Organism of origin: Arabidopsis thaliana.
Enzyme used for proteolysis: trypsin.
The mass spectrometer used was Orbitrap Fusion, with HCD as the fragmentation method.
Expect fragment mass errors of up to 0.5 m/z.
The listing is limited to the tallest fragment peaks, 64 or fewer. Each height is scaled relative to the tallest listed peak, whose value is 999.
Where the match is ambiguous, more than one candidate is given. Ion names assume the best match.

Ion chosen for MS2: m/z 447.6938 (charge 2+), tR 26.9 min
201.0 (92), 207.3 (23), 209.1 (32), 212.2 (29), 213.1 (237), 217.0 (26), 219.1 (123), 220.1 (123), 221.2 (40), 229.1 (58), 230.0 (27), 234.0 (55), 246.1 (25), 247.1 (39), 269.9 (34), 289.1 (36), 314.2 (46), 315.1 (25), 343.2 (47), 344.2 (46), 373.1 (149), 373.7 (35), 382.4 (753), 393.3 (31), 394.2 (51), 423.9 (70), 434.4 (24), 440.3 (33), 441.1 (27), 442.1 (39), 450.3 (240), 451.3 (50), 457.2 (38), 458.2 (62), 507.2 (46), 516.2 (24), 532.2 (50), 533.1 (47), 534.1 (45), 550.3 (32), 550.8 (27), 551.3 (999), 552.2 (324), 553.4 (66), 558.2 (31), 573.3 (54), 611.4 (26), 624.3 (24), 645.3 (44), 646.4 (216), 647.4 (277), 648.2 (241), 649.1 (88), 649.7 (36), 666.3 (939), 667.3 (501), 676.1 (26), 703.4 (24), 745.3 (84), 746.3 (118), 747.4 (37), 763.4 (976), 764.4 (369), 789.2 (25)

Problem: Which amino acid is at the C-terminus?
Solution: Arginine (R).

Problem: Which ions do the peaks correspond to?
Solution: 551.3 -> y5; 763.4 -> y7; 666.3 -> y6; 382.4 -> y7(2+); 667.3 -> y6+i; 764.4 -> y7+i; 552.2 -> y5+i; 450.3 -> y4; 746.3 -> y7-NH3; 201.0 -> a2; 745.3 -> y7-H2O; 229.1 -> b2; 451.3 -> y4+i; 747.4 -> y7-NH3+i; 289.1 -> y2-NH3; 393.3 -> y3

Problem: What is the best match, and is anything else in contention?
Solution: MPDTGSMR
Confidence: confident, 99%
Could also be: none found

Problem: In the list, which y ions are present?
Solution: y3, y4, y5, y6 and y7.